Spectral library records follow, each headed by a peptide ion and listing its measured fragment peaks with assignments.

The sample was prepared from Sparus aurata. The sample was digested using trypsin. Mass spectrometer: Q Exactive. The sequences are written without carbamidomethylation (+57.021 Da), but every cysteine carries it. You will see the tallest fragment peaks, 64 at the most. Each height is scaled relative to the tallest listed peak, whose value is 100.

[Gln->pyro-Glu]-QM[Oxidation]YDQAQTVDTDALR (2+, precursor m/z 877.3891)
121.57|19
127.14|28
136.08|39 "imm Y"
158.12|21
172.94|25
175.12|40 "y1"
175.28|25
195.86|24
207.42|23
232.58|24
243.31|25
243.77|24
259.07|59 "b2"
270.17|23
316.83|24
323.69|24
359.24|30 "y3"
442.24|26
470.65|24
514.79|23
517.89|24
537.16|55 "b4"
575.31|42 "y5"
623.48|24
625.50|25
665.22|28 "b5"
690.34|81 "y6"
890.46|100 "y8"
1018.52|47 "y9"
1089.55|61 "y10"
1244.21|27
1245.52|26
1261.05|24
1354.76|26
1535.34|29
Match confidence: 99%

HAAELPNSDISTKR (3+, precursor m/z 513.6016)
110.07|67 "imm H"
115.09|10
129.07|13
129.10|100
130.09|26
133.04|9
136.08|85
147.11|31
152.07|14
155.12|12
157.10|9
157.13|8
161.04|14
173.13|11
175.12|38 "y1"
181.11|10 "a2"
187.14|11
201.11|9
201.12|9
209.10|26 "b2"
212.10|16
213.12|8
215.14|8
218.15|11
240.10|8
246.13|97
248.12|14
249.16|35
261.16|25
274.12|14
277.15|11
387.68|15
397.13|10
404.26|8 "y3"
409.18|33 "b4"
414.16|10 "int. PNSD"
491.29|55 "y4"
494.27|16 "a5"
518.27|20
522.27|70 "b5"
557.22|12
561.26|8
587.28|10
589.78|13
604.38|22 "y5"
651.27|14
652.28|14
676.33|9
677.31|16
686.35|25
687.35|30
719.40|23 "y6"
747.36|18
748.36|36
750.34|15
751.35|38
774.36|12
806.43|18 "y7"
810.36|10
911.41|9
920.48|18 "y8"
935.41|10 "b9"
958.50|27
1017.53|12 "y9"
Match confidence: 99%

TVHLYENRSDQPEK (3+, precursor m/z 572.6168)
129.10|70 "y1-H2O"
130.05|16
130.09|41 "y1-NH3"
136.08|12 "imm Y"
147.11|60 "y1"
148.06|48
155.08|10
171.08|32
171.15|12
173.13|100 "a2"
175.12|15
186.09|9
186.12|8
199.11|20 "int. PE-CO"
201.12|17 "b2"
219.10|19
223.16|42 "int. HL-CO"
227.10|33 "int. PE"
237.13|9 "int. VH"
242.11|18
251.15|55 "int. HL"
258.15|12 "y2-H2O"
269.12|8
298.14|18
313.19|16
320.17|11 "b3-H2O"
338.18|44 "b3"
355.20|8 "y3-H2O"
373.21|36 "y3"
426.20|15
443.19|10
461.20|10
483.26|17 "y4-H2O"
484.24|18 "y4-NH3"
487.24|12 "y8++"
501.27|8 "y4"
505.91|76 "y12+++"
508.23|24
516.75|8
543.26|8 "int. HLYE"
554.26|11
562.79|8
608.30|11 "b10++"
609.77|11
616.80|8
633.29|40 "y10++"
672.32|17 "b11++"
685.31|16 "y6-H2O"
689.83|59 "y11++"
707.83|8
749.85|9 "y12-NH3++"
758.36|54 "y12++"
765.31|30
878.40|26
886.39|12
893.38|20
943.48|14
1006.46|23
1015.46|17
1119.47|18
1143.52|14
1232.56|8
1265.58|19 "y10"
1378.67|8 "y11"
Match confidence: 99%